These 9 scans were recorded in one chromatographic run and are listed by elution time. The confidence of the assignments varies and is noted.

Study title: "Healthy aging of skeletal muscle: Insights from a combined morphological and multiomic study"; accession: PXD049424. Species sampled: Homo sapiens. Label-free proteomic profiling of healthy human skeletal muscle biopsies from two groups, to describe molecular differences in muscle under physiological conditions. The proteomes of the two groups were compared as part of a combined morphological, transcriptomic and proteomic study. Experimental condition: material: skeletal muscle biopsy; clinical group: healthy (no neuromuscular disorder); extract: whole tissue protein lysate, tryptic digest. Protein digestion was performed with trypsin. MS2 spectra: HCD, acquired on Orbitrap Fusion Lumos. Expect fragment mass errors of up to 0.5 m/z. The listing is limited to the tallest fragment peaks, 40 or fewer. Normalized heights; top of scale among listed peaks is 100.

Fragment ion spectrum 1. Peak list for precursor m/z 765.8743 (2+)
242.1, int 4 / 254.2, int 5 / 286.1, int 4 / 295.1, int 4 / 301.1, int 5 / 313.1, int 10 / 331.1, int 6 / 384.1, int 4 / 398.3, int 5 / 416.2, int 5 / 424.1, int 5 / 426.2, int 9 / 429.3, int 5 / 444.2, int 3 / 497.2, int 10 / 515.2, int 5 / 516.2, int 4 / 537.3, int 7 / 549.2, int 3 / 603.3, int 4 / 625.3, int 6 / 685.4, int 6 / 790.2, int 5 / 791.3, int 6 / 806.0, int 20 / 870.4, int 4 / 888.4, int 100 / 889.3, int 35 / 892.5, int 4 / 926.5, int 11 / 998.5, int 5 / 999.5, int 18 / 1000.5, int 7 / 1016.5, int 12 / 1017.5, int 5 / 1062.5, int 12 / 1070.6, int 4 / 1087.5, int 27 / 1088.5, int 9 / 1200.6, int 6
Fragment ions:
y3: 301.1
y4: 429.3
y5: 516.2
y6: 603.3
y8: 791.3
y9: 888.4
y10: 1016.5
y11: 1087.5
y12: 1200.6
b4: 331.1
b5: 444.2
b6: 515.2
y9-H2O: 870.4
y10-NH3: 999.5
y11-NH3: 1070.6
b4-H2O: 313.1
b5-H2O: 426.2
b6-H2O: 497.2
b7-H2O: 625.3
a5: 416.2
y9 M+1: 889.3
y10-NH3 M+1: 1000.5
y10 M+1: 1017.5
y11 M+1: 1088.5
Possible sequences:
1. GDGTLAQPSTSSQGPK, probability 99%

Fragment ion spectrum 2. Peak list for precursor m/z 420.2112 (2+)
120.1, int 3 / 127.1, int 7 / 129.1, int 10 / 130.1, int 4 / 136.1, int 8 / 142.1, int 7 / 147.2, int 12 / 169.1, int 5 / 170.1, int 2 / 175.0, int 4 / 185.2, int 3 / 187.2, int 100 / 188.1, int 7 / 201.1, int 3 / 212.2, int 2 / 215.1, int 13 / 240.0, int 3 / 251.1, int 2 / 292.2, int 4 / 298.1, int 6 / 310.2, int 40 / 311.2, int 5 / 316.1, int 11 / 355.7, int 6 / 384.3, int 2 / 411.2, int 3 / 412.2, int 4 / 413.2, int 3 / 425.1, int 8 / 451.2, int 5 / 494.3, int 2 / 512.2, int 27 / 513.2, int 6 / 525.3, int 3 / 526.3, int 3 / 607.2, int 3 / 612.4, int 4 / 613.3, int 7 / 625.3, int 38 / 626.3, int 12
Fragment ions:
y1: 147.2
y2: 310.2
y4: 512.2
y5: 625.3
b2: 215.1
y1-H2O: 129.1
y2-H2O: 292.2
y4-H2O: 494.3
y5-H2O: 607.2
a2: 187.2
imm(Y): 136.1
y4 M+1: 513.2
y5 M+1: 626.3
Possible sequences:
1. DVISDYK, probability 99%

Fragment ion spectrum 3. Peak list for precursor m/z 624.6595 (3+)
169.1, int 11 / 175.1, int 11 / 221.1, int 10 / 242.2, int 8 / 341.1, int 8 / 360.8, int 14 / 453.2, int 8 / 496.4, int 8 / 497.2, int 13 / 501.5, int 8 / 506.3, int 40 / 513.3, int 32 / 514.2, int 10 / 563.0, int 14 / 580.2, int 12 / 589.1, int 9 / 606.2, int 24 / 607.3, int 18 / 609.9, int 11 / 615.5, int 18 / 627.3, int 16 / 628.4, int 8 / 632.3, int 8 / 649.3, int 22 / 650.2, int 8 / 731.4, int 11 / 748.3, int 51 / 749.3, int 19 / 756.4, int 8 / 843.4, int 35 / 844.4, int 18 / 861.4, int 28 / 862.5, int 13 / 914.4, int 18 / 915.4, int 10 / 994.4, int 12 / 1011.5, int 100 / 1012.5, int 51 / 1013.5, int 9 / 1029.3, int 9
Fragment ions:
y1: 175.1
y4: 513.3
y5: 627.3
y6: 756.4
y7: 843.4
y8: 914.4
y9: 1011.5
y9²⁺: 506.3
y10²⁺: 563.0
b6: 649.3
b7: 748.3
b8: 861.4
y9-NH3: 994.4
y9-H2O²⁺: 497.2
b2-NH3: 169.1
b6-NH3: 632.3
b7-NH3: 731.4
y4 M+1: 514.2
y5 M+1: 628.4
b6 M+1: 650.2
b7 M+1: 749.3
y7 M+1: 844.4
b8 M+1: 862.5
y8 M+1: 915.4
y9 M+1: 1012.5
Possible sequences:
1. GKADYNVLPASENPQLR, probability 99%

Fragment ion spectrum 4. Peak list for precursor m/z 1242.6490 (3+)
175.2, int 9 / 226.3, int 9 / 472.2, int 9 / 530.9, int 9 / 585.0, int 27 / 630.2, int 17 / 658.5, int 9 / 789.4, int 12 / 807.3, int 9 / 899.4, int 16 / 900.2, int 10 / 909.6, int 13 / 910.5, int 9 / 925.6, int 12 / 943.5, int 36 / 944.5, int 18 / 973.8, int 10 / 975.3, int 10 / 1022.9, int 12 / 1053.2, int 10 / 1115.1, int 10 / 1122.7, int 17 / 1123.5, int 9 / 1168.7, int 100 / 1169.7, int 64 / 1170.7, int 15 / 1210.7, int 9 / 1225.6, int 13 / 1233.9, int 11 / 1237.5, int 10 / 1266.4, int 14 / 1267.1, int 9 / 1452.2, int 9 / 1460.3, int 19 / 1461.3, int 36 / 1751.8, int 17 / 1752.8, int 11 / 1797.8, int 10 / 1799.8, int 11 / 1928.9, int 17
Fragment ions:
y7: 789.4
y9: 943.5
y9²⁺: 472.2
y11: 1168.7
y11²⁺: 585.0
y18: 1797.8
y30³⁺: 1022.9
b8: 807.3
b19: 1928.9
y9-H2O: 925.6
y18²⁺ or b18-H2O²⁺: 899.4
y29³⁺ or b30-H2O³⁺: 973.8
y29²⁺ or b30-H2O²⁺: 1460.3
y9 M+1: 944.5
y11 M+1: 1169.7
Possible sequences:
1. GTSSTLLFPHSTQLSGSNLPSSTAADPKPGLTSEVLK, probability 60%

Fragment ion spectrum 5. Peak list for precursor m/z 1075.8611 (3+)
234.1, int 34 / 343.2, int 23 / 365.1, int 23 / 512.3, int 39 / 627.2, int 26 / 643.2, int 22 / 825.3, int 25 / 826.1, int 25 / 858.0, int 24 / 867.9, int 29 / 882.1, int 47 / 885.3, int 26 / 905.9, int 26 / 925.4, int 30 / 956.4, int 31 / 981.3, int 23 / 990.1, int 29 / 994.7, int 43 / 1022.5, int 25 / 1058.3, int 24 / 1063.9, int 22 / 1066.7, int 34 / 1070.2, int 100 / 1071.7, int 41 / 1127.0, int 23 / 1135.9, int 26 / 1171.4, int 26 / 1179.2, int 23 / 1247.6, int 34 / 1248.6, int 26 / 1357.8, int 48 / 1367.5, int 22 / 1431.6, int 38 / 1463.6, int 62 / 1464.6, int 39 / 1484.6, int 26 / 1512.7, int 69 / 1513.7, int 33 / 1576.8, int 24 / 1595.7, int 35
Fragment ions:
y2: 234.1
y3: 365.1
y4: 512.3
y5: 627.2
y8: 956.4
y10: 1247.6
y12: 1463.6
y13: 1576.8
y17²⁺: 1022.5
y20²⁺: 1171.4
y25³⁺: 994.7
b7: 885.3
b13: 1512.7
b14²⁺: 825.3
b15²⁺: 882.1
b16²⁺: 925.4
b17²⁺: 990.1
b18²⁺: 1071.7
b19²⁺: 1135.9
b20²⁺: 1179.2
b23²⁺: 1357.8
b23³⁺: 905.9
b24²⁺: 1431.6
y18-H2O²⁺: 1063.9
b17-H2O²⁺ or b17-NH3²⁺: 981.3
b19-H2O²⁺ or b19-NH3²⁺: 1127.0
prec-H2O³⁺: 1070.2
y10 M+1: 1248.6
y12 M+1: 1464.6
b13 M+1: 1513.7
Possible sequences:
1. EDEELLRPVTTTQHLSEYKSELDFMSK, probability 99%

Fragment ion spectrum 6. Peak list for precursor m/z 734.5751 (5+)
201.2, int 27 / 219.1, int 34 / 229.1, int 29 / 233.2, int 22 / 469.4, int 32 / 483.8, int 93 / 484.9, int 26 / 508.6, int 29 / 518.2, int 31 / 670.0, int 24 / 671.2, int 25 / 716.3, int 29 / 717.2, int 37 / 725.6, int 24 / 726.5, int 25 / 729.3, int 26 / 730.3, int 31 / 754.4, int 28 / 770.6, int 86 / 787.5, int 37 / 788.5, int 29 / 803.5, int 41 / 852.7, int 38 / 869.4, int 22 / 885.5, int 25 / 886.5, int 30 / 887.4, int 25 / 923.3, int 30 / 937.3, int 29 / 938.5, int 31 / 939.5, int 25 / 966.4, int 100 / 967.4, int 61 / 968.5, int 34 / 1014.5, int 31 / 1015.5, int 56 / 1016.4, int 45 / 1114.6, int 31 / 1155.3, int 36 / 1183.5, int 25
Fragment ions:
y4: 518.2
y6: 754.4
y8: 966.4
y8²⁺: 483.8
y20²⁺: 1155.3
y20³⁺: 770.6
y21³⁺: 803.5
y22³⁺: 852.7
y23³⁺: 885.5
b2: 229.1
b6: 730.3
b7: 787.5
b8: 886.5
b9: 1015.5
b9²⁺: 508.6
b10: 1114.6
a2: 201.2
y7 or b8-NH3: 869.4
y8 M+1: 967.4
b9 M+1: 1016.4
Possible sequences:
1. VEKPLYGVEVFVGETAHFEIELSEPDVHGQWK, probability 90%

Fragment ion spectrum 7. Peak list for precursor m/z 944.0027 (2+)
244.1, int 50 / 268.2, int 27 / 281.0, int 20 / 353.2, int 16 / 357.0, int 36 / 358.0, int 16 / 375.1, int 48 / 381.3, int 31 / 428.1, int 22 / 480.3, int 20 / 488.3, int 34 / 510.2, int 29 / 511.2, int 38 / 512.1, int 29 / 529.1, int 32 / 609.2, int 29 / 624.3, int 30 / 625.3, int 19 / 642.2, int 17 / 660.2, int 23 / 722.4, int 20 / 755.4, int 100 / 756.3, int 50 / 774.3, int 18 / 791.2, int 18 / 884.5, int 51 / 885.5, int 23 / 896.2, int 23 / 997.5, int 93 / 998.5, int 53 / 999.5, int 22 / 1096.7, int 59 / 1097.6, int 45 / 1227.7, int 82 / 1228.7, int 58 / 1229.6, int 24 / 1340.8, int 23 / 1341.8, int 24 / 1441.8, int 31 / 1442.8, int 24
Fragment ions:
y4: 488.3
y7: 755.4
y8: 884.5
y9: 997.5
y10: 1096.7
y11: 1227.7
y12: 1340.8
y13: 1441.8
b2: 244.1
b6: 660.2
b7: 791.2
b3-H2O: 357.0
b4-H2O: 428.1
b5-H2O: 529.1
b6-H2O: 642.2
b7-NH3: 774.3
b3 or y3: 375.1
y7 M+1: 756.3
y8 M+1: 885.5
y9 M+1: 998.5
y10 M+1: 1097.6
y11 M+1: 1228.7
y13 M+1: 1442.8
Possible sequences:
1. ENMATLMVLEPAVIVEK, probability 95%

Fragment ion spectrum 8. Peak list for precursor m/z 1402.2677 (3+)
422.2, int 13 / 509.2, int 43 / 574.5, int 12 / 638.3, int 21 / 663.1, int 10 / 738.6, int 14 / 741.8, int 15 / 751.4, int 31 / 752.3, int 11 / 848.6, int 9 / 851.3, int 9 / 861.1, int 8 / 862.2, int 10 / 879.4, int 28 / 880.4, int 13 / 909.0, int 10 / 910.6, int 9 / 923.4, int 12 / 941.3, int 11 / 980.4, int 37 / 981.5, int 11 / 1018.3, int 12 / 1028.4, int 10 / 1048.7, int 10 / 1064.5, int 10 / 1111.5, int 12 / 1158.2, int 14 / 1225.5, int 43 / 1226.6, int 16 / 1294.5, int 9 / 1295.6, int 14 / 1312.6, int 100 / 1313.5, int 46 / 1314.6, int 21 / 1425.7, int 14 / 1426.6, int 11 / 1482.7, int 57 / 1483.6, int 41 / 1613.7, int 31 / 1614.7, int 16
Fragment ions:
y4: 422.2
y5: 509.2
y6: 638.3
y7: 751.4
y8: 879.4
y9: 980.4
y10: 1111.5
y11: 1225.5
y12: 1312.6
y13: 1425.7
y14: 1482.7
y14²⁺: 741.8
y15: 1613.7
b9: 941.3
b10: 1028.4
y12-NH3: 1295.6
b9-H2O: 923.4
y7 M+1: 752.3
y8 M+1: 880.4
y9 M+1: 981.5
y11 M+1: 1226.6
y12 M+1: 1313.5
y13 M+1: 1426.6
y14 M+1: 1483.6
y15 M+1: 1614.7
Possible sequences:
1. FASMSAQSMSSMQESFVEMSSSSFMGISNMTQLESSTSK, probability 90%

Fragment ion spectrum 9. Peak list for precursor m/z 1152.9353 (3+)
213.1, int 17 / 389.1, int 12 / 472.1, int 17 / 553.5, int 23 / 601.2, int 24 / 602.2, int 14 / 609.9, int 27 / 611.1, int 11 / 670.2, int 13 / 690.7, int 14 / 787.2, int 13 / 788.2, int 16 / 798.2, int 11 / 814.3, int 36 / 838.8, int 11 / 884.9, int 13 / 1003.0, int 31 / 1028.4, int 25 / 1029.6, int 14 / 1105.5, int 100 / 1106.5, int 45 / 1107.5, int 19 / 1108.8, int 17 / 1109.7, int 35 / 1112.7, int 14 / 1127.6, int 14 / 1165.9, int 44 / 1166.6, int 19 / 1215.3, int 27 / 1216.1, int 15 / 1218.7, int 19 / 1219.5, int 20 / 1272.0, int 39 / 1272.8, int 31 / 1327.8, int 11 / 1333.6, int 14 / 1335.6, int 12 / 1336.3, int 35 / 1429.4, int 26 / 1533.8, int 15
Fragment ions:
y7: 814.3
y10: 1105.5
y10²⁺: 553.5
y11: 1218.7
y11²⁺: 609.9
y12: 1333.6
y14: 1533.8
y18²⁺: 1003.0
y20²⁺: 1108.8
y21²⁺: 1165.9
y22²⁺: 1215.3
y23²⁺: 1272.0
y24²⁺: 1335.6
b2: 213.1
b5: 472.1
b6: 601.2
b7: 787.2
b9: 1028.4
b10: 1127.6
b22-H2O²⁺: 1216.1
y10 M+1: 1106.5
Possible sequences:
1. (ac)-GLSDGEWQLVLNVWGKVEADIPGHGQEVLIR, probability 90%